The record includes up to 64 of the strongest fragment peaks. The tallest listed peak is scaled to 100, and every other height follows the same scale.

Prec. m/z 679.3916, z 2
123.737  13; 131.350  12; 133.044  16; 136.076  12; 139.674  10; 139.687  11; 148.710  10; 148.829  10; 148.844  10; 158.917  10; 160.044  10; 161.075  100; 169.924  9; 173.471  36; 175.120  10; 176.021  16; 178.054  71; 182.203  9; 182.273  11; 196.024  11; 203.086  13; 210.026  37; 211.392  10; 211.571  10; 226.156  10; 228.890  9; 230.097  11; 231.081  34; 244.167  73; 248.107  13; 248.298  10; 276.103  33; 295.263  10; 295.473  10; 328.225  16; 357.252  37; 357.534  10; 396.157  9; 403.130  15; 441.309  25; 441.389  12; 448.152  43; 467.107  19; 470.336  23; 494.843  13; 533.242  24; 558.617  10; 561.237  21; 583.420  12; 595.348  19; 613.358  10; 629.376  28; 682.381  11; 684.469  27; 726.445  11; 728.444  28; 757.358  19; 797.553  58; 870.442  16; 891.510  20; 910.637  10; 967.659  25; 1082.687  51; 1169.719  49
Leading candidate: [Carbamidomethyl]-MSDGILTIILPK
Confidence in the match: medium
Also possible: M[Carbamidomethyl]SDGILTIILPK (very low)
The doubt is over which residue is modified.
From protein: Putative small heat shock protein (hsp, Q1PVQ3)
Protein positions: 109-120
Measured neutral mass: 1356.769 Da
Interpreted peaks, taking the likeliest candidate:
m/z 161.075: a1
m/z 244.167: y2
m/z 797.553: y7
m/z 1082.687: y10
m/z 1169.719: y11
m/z 448.152: b4
m/z 357.252: y3
m/z 276.103: b2
m/z 684.469: y6
m/z 441.309: internal ILTI
m/z 967.659: y9
m/z 533.242: a5
m/z 470.336: y4
m/z 561.237: b5
m/z 757.358: b7-18
m/z 870.442: b8-18
m/z 328.225: internal ILT
m/z 248.107: a2
m/z 583.420: y5
m/z 226.156: y2-18
m/z 910.637: y8

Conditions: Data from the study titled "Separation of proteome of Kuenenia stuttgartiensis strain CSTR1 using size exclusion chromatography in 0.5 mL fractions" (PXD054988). The sample was obtained from Candidatus Kuenenia stuttgartensis. The sample: run type: fraction series; strain: CSTR1; material: cell extract; extract: size exclusion fraction F18 (0.5 mL); fraction: F18. The peptides come from proteins digested with trypsin. Acquired on Orbitrap Fusion with HCD.